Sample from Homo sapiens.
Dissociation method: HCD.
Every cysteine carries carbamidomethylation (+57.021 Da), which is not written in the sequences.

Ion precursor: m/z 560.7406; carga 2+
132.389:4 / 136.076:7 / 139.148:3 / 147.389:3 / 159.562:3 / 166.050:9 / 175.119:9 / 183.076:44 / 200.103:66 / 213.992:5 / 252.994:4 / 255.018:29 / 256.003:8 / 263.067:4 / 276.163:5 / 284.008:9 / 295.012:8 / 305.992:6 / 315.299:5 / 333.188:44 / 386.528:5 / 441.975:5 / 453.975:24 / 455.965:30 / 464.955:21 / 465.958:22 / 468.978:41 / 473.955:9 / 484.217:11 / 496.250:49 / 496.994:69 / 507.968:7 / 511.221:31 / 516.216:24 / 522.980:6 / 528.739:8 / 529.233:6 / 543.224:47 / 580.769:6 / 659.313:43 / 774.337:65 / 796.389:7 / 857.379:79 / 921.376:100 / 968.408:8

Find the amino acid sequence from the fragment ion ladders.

The neutral mass is 1119.467 Da for the 2+ precursor at m/z 560.7406.

y ions in order from the C-terminus, measured from water plus a proton (19.018):
y1 175.119: +156.101 = R
y2 276.163: +101.044 = T
y3 333.188: +57.025 = G
y4 496.250: +163.062 = Y
y5 659.313: +163.063 = Y
y6 774.337: +115.024 = D
y7 921.376: +147.039 = M(+15.99)
How far from the last y ion to MH+? 199.10 = maybe A + Q; order not shown

Sequence with mass gaps: [199.10]M[+15.9949]DYYGTR.

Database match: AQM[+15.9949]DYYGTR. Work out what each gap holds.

AQ accounts for the 199.10 gap (calc. 199.096).
The peptide's calculated mass is 1119.466 Da.

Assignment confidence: 99%
Matched peaks:
ion	m/z
immonium Y	136.076
y1	175.119
b2-NH3	183.076
b2	200.103
int M[+15.9949]D	263.067
y2	276.163
y3	333.188
y4	496.250
y8-H2O++	516.216
precursor-CH4SO++	528.739
y5	659.313
y6	774.337
y7-CH4SO	857.379
y7	921.376